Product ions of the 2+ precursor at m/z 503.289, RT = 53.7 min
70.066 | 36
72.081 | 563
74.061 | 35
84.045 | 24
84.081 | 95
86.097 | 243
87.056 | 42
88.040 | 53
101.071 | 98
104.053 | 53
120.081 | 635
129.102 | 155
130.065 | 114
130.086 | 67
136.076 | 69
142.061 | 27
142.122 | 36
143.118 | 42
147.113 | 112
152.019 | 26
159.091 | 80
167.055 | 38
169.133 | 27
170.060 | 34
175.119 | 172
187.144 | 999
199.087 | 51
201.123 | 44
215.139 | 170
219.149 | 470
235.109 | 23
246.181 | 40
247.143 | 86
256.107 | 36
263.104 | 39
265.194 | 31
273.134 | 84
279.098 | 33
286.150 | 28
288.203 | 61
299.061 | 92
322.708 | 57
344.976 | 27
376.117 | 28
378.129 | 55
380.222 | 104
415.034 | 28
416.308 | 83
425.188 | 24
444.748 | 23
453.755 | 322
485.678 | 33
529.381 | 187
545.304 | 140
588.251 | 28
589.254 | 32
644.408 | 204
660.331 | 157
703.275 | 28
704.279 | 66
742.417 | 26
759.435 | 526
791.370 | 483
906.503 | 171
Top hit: VFDDLKLR - 0.99
Mods: none | Elemental formula: C46H76N12O13 | Theoretical neutral mass: 1004.5655 Da | Bond coverage: 6 of 7 | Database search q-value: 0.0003 | Stretches of unproven order: L5-K6
Peak identities:
m/z 72.081: imm(V)
m/z 84.081: imm(K-NH3)
m/z 86.097: imm(L/I)
m/z 88.040: imm(D)
m/z 120.081: imm(F)
m/z 175.119: y1
m/z 219.149: a2
m/z 235.109: int. FD-CO
m/z 247.143: b2
m/z 263.104: int. FD
m/z 265.194: y4²⁺
m/z 288.203: y2
m/z 322.708: y5²⁺
m/z 378.129: int. FDD
m/z 380.222: y6²⁺
m/z 444.748: y7-H2O²⁺
m/z 453.755: y7²⁺
m/z 529.381: y4
m/z 644.408: y5
m/z 759.435: y6
m/z 906.503: y7

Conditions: The biological source of the sample is Segatella baroniae B14. Experimental condition: strain: B14; material: cells; medium: M2-B. Enzymatic digestion was performed using trypsin. Mass spectrometer Q Exactive HF, fragmentation HCD.